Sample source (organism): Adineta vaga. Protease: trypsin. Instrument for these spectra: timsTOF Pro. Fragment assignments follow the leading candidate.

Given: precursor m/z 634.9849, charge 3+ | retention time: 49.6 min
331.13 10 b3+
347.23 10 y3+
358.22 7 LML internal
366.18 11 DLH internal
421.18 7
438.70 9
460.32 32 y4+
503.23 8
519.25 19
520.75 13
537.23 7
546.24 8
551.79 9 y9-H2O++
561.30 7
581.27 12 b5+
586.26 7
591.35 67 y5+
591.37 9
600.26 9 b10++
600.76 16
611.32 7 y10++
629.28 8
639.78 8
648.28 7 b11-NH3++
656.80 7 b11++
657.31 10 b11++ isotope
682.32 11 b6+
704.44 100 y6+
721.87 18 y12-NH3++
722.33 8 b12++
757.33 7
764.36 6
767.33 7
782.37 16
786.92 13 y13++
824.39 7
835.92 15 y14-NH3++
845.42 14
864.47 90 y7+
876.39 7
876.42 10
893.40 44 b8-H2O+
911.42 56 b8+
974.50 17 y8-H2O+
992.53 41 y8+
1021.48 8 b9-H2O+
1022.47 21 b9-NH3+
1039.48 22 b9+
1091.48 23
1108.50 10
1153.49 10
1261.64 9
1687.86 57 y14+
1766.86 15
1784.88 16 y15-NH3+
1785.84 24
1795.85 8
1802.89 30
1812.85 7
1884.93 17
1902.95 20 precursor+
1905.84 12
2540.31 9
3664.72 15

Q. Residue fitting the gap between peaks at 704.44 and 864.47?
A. Difference 160.03, in line with cysteine (C) with carbamidomethylation (residue mass 160.03).

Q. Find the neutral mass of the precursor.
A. The m/z less the proton mass (1.00728), all multiplied by 3, is 1901.933 Da.

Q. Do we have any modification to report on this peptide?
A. Yes. Reportable: carbamidomethylation on C10.

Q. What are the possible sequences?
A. TNDLHTTQQC[Carbamidomethyl]LMLLSK
Estimated confidence: firm, 99%

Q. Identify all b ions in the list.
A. b3, b5, b6, b8, b9, b10, b11 and b12.